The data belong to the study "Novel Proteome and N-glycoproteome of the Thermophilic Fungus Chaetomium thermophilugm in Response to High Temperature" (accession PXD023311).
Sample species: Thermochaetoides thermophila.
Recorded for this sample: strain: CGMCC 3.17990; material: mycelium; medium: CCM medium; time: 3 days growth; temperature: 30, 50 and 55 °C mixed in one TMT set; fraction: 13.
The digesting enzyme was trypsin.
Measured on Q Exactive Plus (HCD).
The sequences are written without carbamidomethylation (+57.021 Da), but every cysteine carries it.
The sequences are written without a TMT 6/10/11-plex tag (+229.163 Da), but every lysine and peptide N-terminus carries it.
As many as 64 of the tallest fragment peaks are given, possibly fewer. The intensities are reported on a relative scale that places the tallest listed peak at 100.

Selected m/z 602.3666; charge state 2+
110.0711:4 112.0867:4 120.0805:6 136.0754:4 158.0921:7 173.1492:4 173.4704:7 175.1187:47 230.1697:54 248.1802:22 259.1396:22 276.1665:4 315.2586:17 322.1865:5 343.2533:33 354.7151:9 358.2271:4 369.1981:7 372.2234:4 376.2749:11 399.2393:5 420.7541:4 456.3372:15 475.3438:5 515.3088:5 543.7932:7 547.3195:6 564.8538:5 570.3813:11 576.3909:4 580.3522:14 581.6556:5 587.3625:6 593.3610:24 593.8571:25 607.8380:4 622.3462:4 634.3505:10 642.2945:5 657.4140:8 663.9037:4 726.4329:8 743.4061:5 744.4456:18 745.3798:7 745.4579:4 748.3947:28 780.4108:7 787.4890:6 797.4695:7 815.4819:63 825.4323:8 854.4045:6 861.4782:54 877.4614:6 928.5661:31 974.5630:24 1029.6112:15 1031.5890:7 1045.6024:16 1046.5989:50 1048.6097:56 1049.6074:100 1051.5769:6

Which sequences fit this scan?
1) LLNSSAITR | 99%

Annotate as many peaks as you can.
175.12 y1 +R | 276.17 y2 +T | 547.32 y5 +SAI | 634.35 y6 +S | 748.39 y7 +N | 861.48 y8 +L | 343.25 b1 +L | 456.34 b2 +L | 570.38 b3 +N | 657.41 b4 +S | 744.45 b5 +S | 815.48 b6 +A | 928.57 b7 +I | 1029.61 b8 +T | 158.09 y1-NH3 | 259.14 y2-NH3 | 372.22 y3-NH3 | 726.43 b5-H2O | 797.47 b6-H2O | 315.26 a1 | 787.49 a6 | 593.36 parent-H2O++ | 593.86 parent-NH3++ | 112.09 R-NH3 immonium | 230.17 tag ion